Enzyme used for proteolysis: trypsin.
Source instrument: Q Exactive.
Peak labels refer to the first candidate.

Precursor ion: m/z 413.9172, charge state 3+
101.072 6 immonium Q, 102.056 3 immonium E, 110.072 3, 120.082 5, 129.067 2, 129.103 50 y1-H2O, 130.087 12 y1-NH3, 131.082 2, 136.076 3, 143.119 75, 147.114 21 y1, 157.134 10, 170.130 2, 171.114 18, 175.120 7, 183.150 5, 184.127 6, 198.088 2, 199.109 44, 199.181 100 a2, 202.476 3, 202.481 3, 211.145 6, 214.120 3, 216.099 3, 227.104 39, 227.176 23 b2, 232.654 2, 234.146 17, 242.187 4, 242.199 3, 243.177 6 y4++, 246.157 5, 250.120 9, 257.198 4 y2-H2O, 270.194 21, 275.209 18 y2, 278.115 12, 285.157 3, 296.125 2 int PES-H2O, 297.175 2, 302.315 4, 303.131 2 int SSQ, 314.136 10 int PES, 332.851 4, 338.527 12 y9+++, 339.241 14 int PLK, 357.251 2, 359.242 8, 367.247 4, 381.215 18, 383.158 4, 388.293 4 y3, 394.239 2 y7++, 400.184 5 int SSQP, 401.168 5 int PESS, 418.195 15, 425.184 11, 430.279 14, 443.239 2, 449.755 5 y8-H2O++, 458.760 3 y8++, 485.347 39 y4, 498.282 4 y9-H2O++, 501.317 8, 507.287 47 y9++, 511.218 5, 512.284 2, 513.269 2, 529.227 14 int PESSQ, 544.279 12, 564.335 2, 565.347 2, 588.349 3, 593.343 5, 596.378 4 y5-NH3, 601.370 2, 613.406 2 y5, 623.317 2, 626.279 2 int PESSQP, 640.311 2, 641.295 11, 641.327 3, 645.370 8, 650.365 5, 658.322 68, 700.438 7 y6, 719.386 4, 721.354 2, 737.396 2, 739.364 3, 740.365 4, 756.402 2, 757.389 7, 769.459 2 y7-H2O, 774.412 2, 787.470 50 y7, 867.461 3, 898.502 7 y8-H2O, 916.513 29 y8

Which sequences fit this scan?
  LLPESSQPLKK (very high, 99%)